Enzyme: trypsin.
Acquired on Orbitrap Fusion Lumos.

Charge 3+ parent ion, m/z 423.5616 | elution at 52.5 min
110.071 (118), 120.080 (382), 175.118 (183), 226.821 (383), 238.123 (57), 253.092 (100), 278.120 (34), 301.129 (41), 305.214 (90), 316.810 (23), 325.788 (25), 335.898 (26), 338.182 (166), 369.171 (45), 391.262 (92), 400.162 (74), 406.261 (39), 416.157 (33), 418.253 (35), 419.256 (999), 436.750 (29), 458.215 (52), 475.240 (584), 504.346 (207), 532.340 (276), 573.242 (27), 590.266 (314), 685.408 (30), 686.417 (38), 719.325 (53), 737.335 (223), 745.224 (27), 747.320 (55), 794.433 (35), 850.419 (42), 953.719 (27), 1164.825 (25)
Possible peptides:
* [TMTpro]-NIFDHYR, 0.99
Mods: a TMTpro tag on the N-terminus
Calculated monoisotopic mass: 1267.6634 Da
Precursor error: -0.3 ppm
Share of listed intensity explained: 84%
Bond coverage: 6 of 6
Residues the ladder does not order: none
Assigned peaks:
y1 +R 175.118
y2 +Y 338.182
y3 +H 475.240
y3++ 238.123
y4 +D 590.266
y5 +F 737.335
y5++ 369.171
y6 +I 850.419
b1 +[TMTpro]-N 419.256
b2 +I 532.340
b4 +FD 794.433
y3-NH3 458.215
y4-NH3 573.242
y5-H2O 719.325
a1 391.262
a2 504.346
DH internal 253.092
HY internal 301.129
FDH internal 400.162
DHY internal 416.157
H immonium 110.071
F immonium 120.080
whole tag 305.214